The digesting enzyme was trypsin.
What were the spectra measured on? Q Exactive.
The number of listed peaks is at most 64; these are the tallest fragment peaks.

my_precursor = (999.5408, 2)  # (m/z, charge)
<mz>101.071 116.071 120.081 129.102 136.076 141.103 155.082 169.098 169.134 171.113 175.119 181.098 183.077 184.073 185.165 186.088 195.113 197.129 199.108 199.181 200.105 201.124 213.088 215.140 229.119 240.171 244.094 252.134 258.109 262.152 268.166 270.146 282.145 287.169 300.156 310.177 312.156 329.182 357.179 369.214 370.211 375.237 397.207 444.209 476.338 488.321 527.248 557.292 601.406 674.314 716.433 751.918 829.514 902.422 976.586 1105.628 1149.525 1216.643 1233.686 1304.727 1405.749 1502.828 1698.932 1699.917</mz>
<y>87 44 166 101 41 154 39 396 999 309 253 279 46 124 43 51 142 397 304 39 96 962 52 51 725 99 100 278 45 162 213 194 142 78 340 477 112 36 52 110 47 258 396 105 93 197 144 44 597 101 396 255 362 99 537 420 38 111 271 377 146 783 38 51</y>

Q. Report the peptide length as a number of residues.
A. The peptide has 18 residues.

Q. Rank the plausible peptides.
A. DIAPVPTAQEFIDIILSR, probable, 90%

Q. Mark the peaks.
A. 101.071: immonium Q, 120.081: immonium F, 141.103: int(AP-CO), 169.098: int(AP), 169.134: int(PV-CO), 171.113: int(PT-CO), 175.119: y1, 181.098: int(PT-H2O), 197.129: int(PV), 199.108: int(PT), 200.105: int(AQ), 201.124: a2, 229.119: b2, 252.134: int(PTA-H2O), 258.109: int(QE), 262.152: y2, 268.166: int(APV), 270.146: int(PTA), 282.145: b3-H2O, 300.156: b3, 369.214: a4, 375.237: y3, 397.207: b4, 488.321: y4, 527.248: int(PTAQE), 601.406: y5, 674.314: int(PTAQEF), 716.433: y6, 751.918: y13 2+, 829.514: y7, 976.586: y8, 1105.628: y9, 1233.686: y10, 1304.727: y11, 1502.828: y13